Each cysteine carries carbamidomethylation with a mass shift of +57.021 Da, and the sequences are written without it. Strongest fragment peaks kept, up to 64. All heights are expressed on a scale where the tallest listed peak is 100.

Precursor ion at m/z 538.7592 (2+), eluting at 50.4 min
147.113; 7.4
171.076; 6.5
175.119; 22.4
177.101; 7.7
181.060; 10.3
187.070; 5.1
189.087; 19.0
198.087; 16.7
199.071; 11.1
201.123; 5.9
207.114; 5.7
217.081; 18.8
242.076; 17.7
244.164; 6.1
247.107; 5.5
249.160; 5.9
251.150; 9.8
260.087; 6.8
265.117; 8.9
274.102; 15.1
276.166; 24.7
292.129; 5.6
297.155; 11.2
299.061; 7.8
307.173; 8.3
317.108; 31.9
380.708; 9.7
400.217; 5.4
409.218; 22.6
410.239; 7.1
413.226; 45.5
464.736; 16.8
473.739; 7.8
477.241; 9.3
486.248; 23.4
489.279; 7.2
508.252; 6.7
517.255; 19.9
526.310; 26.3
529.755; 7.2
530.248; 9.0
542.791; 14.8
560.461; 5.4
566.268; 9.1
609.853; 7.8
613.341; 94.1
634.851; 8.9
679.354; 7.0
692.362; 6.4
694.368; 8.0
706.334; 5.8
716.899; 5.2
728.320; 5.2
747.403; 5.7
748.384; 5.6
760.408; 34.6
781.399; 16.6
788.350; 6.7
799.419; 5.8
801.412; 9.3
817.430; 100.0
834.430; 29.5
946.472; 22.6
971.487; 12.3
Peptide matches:
1. [+43.0058]-SEGFSIHTR	0.99
Modified residues: carbamylation on the N-terminus
Mass error: -0.8 ppm
Share of listed intensity explained: 57%
Protein: Proteasome subunit beta type-1 (PSMB1, P20618)
Residues: 58-66
Observed mass: 1075.504 Da
Order taken from the database: none
Peak assignments:
175.119 y1
276.166 y2
413.226 y3
526.310 y4
613.341 y5
307.173 y5++
760.408 y6
380.708 y6++
817.430 y7
409.218 y7++
946.472 y8
473.739 y8++
260.087 b2
317.108 b3
799.419 y7-H2O
400.217 y7-H2O++
464.736 y8-H2O++
242.076 b2-H2O
529.755 prec-H2O++
530.248 prec-NH3++
187.070 EG internal
201.123 SI internal
251.150 IH internal
292.129 GFS internal

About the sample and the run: The origin of the sample is Homo sapiens. Urea lysis, TCEP/iodoacetamide, Lys-C then trypsin digestion, C18 desalting, hSAX fractionation pooled into 4 fractions; nanoLC C18 50 cm, 220 min gradient, Q Exactive Top10 HCD, label-free quantification. Conditions of this sample: strain: NB4; material: cells; medium: RPMI-1640; method: label-free nanoLC-MS/MS, Q Exactive, Top10 HCD. Ion dissociation was performed by HCD.